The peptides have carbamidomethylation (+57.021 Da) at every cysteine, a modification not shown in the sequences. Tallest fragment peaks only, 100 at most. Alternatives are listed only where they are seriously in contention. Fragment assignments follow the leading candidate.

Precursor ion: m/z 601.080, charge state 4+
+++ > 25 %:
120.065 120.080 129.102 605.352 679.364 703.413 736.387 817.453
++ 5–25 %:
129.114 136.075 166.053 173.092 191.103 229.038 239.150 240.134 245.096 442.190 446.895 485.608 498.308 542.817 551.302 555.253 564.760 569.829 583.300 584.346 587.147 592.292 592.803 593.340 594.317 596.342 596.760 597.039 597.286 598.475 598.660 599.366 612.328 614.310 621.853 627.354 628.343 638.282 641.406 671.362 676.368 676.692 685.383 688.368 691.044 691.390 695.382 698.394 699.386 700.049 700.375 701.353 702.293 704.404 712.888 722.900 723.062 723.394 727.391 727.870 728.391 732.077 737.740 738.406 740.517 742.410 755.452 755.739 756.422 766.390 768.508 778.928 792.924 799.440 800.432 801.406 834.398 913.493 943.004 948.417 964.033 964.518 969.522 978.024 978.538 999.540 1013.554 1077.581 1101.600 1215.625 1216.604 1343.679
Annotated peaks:
m/z 120.065: y1
m/z 191.103: y2
m/z 703.413: y7
m/z 817.453: y8
m/z 1216.604: y12
m/z 498.308: b5
m/z 542.817: b10²⁺
m/z 593.340: b11²⁺
m/z 621.853: b12²⁺
m/z 679.364: b13²⁺
m/z 736.387: b14²⁺
m/z 792.924: b15²⁺
m/z 676.368: b19³⁺
m/z 700.049: b20³⁺
m/z 737.740: b21³⁺
m/z 173.092: y2-H2O
m/z 584.346: y6-H2O
m/z 799.440: y8-H2O
m/z 800.432: y8-NH3
m/z 913.493: y9-NH3
m/z 700.375: y14-NH3²⁺
m/z 239.150: b2-H2O
m/z 240.134: b2-NH3
m/z 120.080: b2-H2O²⁺
m/z 727.391: b14-H2O²⁺
m/z 727.870: b14-NH3²⁺
m/z 129.114: imm R
Peptide: KQAGITVRMVTGDNINTARAIAT
Est. probability: 0.99
Lower-ranked matches: nothing close
Chemical formula: C100H177N33O33S | Theoretical neutral mass: 2400.2907 Da | Share of listed intensity explained: 43% | Backbone bonds with an ion: 12 of 22 | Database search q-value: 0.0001 | Protein: Plasma membrane calcium-transporting ATPase 4 (ATP2B4, P23634) | Location: 686-708 | Precursor neutral mass: 2400.291 Da | Residues the ladder does not order: K1-I5, T6-V10, T17-R19

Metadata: In terms of species, the sample is from Homo sapiens. The sample: material: frontal cortex; clinical group: Alzheimer's disease. Proteolytic enzyme: Lys-N. Spectra were acquired by HCD fragmentation; the instrument was Orbitrap Eclipse.